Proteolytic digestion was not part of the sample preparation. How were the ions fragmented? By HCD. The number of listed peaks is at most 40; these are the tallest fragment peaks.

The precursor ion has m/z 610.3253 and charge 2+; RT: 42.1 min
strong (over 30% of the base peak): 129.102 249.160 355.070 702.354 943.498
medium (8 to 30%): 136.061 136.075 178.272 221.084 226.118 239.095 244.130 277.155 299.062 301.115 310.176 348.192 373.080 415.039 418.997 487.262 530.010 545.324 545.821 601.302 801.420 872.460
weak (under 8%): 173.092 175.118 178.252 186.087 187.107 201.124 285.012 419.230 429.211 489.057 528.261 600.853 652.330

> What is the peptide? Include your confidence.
{"YIAAVTNPSQR": "99%"}

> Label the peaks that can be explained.
imm. Y (136.075); y1 (175.118); int. VT (201.124); a2 (249.160); b2 (277.155); b3 (348.192); b4 (419.230); y4 (487.262); y5 (601.302); y6 (702.354); y7 (801.420); y8 (872.460); y9 (943.498)

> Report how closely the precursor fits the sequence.
A theoretical m/z of 610.3251 puts the error at +0.3 ppm.